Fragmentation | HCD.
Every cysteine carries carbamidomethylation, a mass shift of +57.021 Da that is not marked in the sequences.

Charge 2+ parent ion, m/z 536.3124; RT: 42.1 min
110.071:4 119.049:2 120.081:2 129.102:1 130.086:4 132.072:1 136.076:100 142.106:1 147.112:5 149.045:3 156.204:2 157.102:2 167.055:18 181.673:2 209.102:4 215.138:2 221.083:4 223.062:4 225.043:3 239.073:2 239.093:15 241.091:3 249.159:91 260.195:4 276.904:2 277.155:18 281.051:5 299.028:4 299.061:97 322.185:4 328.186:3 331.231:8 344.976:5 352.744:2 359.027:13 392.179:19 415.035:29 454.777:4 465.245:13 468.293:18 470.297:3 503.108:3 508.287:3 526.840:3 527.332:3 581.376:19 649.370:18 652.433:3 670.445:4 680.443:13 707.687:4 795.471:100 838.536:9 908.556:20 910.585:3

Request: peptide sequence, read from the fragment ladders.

Since the precursor at m/z 536.3124 has charge 2+, its neutral mass is 1070.610 Da.

With water plus a proton (19.018) as the starting point, the y ladder from the C-terminus reads:
y1 147.112: +128.094 = K
y2 260.195: +113.083 = L/I
y3 331.231: +71.036 = A
y4 468.293: +137.062 = H
y5 581.376: +113.083 = L/I
y6 680.443: +99.067 = V
y7 795.471: +115.028 = D
y8 908.556: +113.085 = L/I
From the final y ion to the whole peptide (MH+): 163.06 = Y

For the b series, read from the N-terminus and start from a proton (1.007):
b2 277.155: +276.148 = a mass that would fit L/I + Y
b3 392.179: +115.024 = D

The peptide that matches is YLDVLHALK, with a calculated mass of 1070.612 Da. The mass differences alone cannot distinguish L from I.

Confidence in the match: almost certain
Fragment ions:
110.071	imm H
129.102	y1-H2O+
130.086	y1-NH3+
136.076	imm Y
147.112	y1+
209.102	internal HA
249.159	a2+
260.195	y2+
277.155	b2+
322.185	internal LHA
328.186	internal LDV
331.231	y3+
392.179	b3+
454.777	y8++
465.245	internal DVLH
468.293	y4+
581.376	y5+
680.443	y6+
795.471	y7+
908.556	y8+